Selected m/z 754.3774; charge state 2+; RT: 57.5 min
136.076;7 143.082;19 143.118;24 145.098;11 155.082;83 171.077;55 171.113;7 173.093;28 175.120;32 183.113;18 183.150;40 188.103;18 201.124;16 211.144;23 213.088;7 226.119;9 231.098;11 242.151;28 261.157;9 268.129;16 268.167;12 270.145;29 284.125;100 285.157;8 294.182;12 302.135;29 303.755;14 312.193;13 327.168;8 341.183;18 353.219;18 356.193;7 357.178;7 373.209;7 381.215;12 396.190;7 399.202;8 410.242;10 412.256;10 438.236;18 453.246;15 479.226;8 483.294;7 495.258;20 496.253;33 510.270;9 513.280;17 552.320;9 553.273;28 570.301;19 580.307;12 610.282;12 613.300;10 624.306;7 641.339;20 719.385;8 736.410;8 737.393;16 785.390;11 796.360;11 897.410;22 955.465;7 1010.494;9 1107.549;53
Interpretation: ATEVPLTWDSFNK
Certainty: 99%
Chemical formula: C69H102N16O22; Mass error: +3.2 ppm; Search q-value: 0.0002; Species: Equus caballus
Fragment ions: {"a2": 145.098, "b2-H2O": 155.082, "b2": 173.093, "y2": 261.157, "b3-H2O": 284.125, "internal PLT-H2O": 294.182, "b3": 302.135, "internal PLT": 312.193, "y4": 495.258, "y5": 610.282, "internal PLTWD": 613.300, "y6": 796.360, "y7": 897.410, "y8": 1010.494, "y9": 1107.549}

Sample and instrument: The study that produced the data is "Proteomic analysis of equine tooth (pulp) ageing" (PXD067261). Biological source: Equus caballus. Recorded for this sample: material: dental pulp of cheek tooth; extract: guanidine hydrochloride extract. Cleavage enzyme: trypsin. Mass spectrometer: Q Exactive HF.